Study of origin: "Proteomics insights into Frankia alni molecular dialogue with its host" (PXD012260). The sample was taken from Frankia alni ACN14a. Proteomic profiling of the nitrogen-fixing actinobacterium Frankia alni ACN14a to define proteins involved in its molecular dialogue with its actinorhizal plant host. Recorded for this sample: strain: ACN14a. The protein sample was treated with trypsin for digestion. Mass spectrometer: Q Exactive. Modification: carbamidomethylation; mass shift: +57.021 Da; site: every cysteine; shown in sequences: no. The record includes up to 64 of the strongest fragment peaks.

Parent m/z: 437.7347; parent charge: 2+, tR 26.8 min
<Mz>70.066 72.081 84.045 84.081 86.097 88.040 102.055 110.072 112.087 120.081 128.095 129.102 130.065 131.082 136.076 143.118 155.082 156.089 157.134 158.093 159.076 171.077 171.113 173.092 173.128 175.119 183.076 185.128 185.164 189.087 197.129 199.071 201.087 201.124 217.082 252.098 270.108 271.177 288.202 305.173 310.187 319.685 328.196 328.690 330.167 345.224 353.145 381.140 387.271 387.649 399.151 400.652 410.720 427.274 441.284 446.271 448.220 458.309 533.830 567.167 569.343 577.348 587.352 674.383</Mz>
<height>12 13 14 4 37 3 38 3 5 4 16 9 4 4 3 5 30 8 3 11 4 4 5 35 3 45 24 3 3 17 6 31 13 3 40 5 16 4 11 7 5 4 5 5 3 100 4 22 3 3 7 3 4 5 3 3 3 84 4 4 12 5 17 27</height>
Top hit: EASELGLR
ID confidence: high
Chemical formula: C36H63N11O14
Intensity explained: 74%
Backbone bonds with an ion: 6 of 7
Protein match: Serine O-acetyltransferase (FRAAL6257, Q0RCE5)
Residues: 58-65
Observed mass: 873.455 Da
Order not shown by the fragments: E1-A2
Matched peaks:
345.224,y3
458.309,y4
175.119,y1
217.082,internal SE
102.055,a1
86.097,imm L/I
173.092,a2
199.071,internal SE-H2O
674.383,y6
183.076,b2-H2O
189.087,internal SE-CO
587.352,y5
270.108,b3-H2O
84.045,imm E-H2O
201.087,b2
569.343,y5-H2O
288.202,y2
158.093,y1-NH3
399.151,b4-H2O
171.113,internal LG
328.690,y6-H2O 2+
143.118,internal LG-CO
112.087,imm R-NH3
328.196,y3-NH3
131.082,internal AS-CO
271.177,y2-NH3
159.076,internal AS
330.167,internal SEL
441.284,y4-NH3